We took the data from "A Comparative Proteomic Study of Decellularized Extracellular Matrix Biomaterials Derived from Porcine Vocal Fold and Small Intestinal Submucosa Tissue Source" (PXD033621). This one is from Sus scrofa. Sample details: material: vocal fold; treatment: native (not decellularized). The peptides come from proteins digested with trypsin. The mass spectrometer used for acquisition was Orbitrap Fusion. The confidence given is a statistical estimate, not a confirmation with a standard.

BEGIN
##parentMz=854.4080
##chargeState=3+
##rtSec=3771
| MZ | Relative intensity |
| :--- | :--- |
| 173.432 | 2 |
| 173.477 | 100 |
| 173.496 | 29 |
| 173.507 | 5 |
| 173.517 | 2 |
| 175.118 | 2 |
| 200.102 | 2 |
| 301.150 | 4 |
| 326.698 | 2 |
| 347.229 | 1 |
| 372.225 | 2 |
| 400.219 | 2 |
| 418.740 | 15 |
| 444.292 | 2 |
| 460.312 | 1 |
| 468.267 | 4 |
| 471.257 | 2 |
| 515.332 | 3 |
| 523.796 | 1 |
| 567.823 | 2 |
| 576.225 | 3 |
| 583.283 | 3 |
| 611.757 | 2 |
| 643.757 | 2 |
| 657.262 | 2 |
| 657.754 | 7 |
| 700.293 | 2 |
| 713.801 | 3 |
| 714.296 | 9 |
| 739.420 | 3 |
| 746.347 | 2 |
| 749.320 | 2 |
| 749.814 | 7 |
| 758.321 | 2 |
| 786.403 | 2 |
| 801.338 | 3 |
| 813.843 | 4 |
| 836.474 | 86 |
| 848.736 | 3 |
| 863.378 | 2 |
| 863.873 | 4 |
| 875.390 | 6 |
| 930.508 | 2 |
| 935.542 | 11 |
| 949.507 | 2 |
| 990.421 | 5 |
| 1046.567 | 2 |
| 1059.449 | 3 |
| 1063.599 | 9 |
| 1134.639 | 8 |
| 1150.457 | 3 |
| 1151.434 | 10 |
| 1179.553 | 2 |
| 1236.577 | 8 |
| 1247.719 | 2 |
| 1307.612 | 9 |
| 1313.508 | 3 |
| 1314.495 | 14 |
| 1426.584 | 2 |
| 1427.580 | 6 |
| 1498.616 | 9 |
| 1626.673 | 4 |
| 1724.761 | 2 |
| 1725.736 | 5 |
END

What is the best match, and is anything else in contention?
RPVDDYEN[Deamidated]C[Carboxymethyl]YLAQVPSHAVVAR (0.99)

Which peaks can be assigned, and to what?
175.118 -> y1+; 200.102 -> internal AQ; 326.698 -> y6++; 418.740 -> y8++; 444.292 -> y4+; 515.332 -> y5+; 523.796 -> y10-NH3++; 567.823 -> y11++; 576.225 -> b9++; 583.283 -> b5+; 657.754 -> b10++; 714.296 -> b11++; 739.420 -> y7+; 746.347 -> b6+; 749.814 -> b12++; 786.403 -> y14++; 813.843 -> b13++; 836.474 -> y8+; 848.736 -> prec-NH3+++; 863.378 -> b14++; 863.873 -> b14++ M+1; 875.390 -> b7+; 935.542 -> y9+; 990.421 -> b8+; 1046.567 -> y10-NH3+; 1063.599 -> y10+; 1134.639 -> y11+; 1151.434 -> b9+; 1247.719 -> y12+; 1314.495 -> b10+; 1427.580 -> b11+; 1498.616 -> b12+; 1626.673 -> b13+; 1725.736 -> b14+

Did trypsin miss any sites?
It has none.

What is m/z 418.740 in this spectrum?
The identity of the m/z 418.740 peak is y8++: the last 8 residues (PSHAVVAR), charge 2+.

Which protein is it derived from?
Serotransferrin (TF, P09571), residues 237 to 258; number of other genes with the same peptide: 35.